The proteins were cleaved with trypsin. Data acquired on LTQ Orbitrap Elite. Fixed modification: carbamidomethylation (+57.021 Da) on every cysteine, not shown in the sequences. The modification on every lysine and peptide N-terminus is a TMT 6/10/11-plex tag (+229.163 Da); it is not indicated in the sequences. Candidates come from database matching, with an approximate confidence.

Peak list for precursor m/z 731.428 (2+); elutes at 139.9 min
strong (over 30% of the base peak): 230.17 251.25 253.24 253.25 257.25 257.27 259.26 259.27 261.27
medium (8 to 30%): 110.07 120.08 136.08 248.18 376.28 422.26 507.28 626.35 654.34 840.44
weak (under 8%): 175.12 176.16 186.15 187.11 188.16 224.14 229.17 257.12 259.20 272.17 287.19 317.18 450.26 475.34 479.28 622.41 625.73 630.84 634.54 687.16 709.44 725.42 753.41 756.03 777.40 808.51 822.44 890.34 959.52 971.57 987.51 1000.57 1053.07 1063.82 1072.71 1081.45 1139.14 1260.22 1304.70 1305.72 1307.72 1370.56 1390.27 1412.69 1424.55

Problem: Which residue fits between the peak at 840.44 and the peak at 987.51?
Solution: Spacing 147.07 -> phenylalanine (F), residue mass 147.07.

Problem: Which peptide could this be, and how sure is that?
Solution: GYGFVSFVK
Certainty: very high, 99%

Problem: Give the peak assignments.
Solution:
376.28 → y1
475.34 → y2
622.41 → y3
709.44 → y4
808.51 → y5
287.19 → b1
450.26 → b2
507.28 → b3
654.34 → b4
753.41 → b5
840.44 → b6
987.51 → b7
822.44 → b6-18
259.20 → a1
422.26 → a2
479.28 → a3
626.35 → a4
725.42 → a5
959.52 → a7
120.08 → imm(F)
136.08 → imm(Y)
230.17 → tag ion